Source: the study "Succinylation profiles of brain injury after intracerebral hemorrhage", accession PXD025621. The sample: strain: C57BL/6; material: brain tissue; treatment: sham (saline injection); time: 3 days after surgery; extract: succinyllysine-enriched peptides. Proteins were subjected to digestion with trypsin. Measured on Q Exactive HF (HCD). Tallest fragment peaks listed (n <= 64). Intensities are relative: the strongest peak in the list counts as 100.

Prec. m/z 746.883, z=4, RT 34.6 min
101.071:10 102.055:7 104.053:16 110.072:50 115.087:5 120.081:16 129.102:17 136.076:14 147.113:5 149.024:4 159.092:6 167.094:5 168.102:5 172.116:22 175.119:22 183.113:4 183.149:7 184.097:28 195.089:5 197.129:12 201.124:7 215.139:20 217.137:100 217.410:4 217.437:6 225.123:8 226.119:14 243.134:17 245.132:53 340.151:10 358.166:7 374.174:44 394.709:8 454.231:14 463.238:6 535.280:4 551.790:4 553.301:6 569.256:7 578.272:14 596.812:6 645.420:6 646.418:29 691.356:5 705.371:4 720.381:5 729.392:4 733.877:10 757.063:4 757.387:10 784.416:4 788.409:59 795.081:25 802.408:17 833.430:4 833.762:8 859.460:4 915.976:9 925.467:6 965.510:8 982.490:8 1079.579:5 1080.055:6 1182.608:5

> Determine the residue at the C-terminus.
Arginine (R).

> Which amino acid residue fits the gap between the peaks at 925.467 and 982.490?
Here the gap is 57.023, a match for glycine (G) with its residue mass of 57.021.

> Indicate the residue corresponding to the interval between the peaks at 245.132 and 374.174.
Measured gap 129.042 versus residue mass 129.043: a match to glutamate (E).

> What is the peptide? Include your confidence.
MLEIDPQK[Succinyl]VNIHGGAVSLGHPIGMSGAR, confident

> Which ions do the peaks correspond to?
217.137 = a2+, 788.409 = y8+, 245.132 = b2+, 110.072 = imm(H), 374.174 = b3+, 795.081 = y23+++, 175.119 = y1+, 215.139 = internal LE-CO, 802.408 = y17++, 243.134 = internal LE, 104.053 = imm(M), 454.231 = y9-H2O++, 226.119 = internal PQ, 578.272 = y6+, 733.877 = y16++, 101.071 = imm(Q), 915.976 = y19++, 965.510 = y20++, 394.709 = y8++, 225.123 = internal LE-H2O, 833.762 = y24+++ M+1, 982.490 = y10+, 102.055 = imm(E), 201.124 = internal SL, 569.256 = internal DPQK[Succinyl], 463.238 = y9++, 553.301 = internal PQK[Succinyl]V, 925.467 = y9+, 691.356 = y7+, 167.094 = internal HG-CO, 1182.608 = y12+, 195.089 = internal HG, 833.430 = y24+++, 535.280 = y17+++, 705.371 = y15++, 183.113 = internal SL-H2O

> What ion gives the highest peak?
The peak at m/z 217.137 comes from a2+, that is, the first 2 residues (ML), charge 1+, minus CO.

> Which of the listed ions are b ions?
b2 and b3.

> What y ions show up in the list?
y1, y6, y7, y8, y9, y10, y12, y15, y16, y17, y19, y20, y23 and y24.

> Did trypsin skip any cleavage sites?
No, none.